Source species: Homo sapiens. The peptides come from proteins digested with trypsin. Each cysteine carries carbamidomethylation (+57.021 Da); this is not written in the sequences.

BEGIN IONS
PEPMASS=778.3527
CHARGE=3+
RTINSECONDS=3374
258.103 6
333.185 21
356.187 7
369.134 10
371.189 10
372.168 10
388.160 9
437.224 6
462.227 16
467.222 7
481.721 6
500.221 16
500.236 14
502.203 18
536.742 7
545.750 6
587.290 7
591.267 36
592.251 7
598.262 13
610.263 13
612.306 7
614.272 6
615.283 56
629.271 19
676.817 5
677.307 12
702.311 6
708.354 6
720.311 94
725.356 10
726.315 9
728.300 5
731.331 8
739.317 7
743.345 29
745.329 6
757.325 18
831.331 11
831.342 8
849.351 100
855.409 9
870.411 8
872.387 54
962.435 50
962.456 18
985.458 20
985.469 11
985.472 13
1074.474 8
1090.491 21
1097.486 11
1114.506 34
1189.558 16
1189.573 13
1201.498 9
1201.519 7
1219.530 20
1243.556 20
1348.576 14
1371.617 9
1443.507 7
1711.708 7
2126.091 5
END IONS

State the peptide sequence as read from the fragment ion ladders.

The precursor sits at m/z 778.3527 with charge 3+, so the neutral mass is 2332.036 Da.

Reading from the C-terminal end, the y series starts at water plus a proton (19.018):
y 333.185: +314.167 = a gap that may be K + W (this step gives no order)
y 462.227: +129.042 = E
y 591.267: +129.040 = E
y 720.311: +129.044 = E
y 849.351: +129.040 = E
y 962.435: +113.084 = L/I
y 1090.491: +128.056 = Q
y 1219.530: +129.039 = E
y 1348.576: +129.046 = E
Between the last y ion and the whole peptide (MH+): 984.47 = a stretch of undetermined residues

b series from the N-terminal end, starting value H+ (1.007):
b 388.160: +387.153 = a stretch of undetermined residues
b 502.203: +114.043 = N
b 615.283: +113.080 = L/I
b 743.345: +128.062 = Q
b 872.387: +129.042 = E
b 985.472: +113.085 = L/I
b 1114.506: +129.034 = E
b 1243.556: +129.050 = E
b 1371.617: +128.061 = Q

The steps fix <gap 387.153>NLQELEEQLEEEE<gap 314.167>, where a mass stands for residues that they leave open. Leu and Ile weigh the same, so both are written L.

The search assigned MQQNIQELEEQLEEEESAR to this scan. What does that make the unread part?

387.153 Da is MQQ, whose residues add up to 387.158.
314.167 Da is SAR, whose residues add up to 314.170.
The whole peptide comes to 2332.049 Da, against 2332.036 measured.

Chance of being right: 99%
Peak assignments: y3 333.185; int. IQE 371.189; b3 388.160; y4 462.227; y8^2+ 481.721; b4 502.203; y9-18^2+ 536.742; y9^2+ 545.750; a5 587.290; y5 591.267; b5-17 598.262; b5 615.283; y6 720.311; b6-17 726.315; y12^2+ 731.331; b6 743.345; y7-18 831.342; y7 849.351; b7 872.387; y8 962.435; b8 985.472; y9 1090.491; b9-17 1097.486; b9 1114.506; y10-18 1201.519; y10 1219.530; b10 1243.556; y11 1348.576; b11 1371.617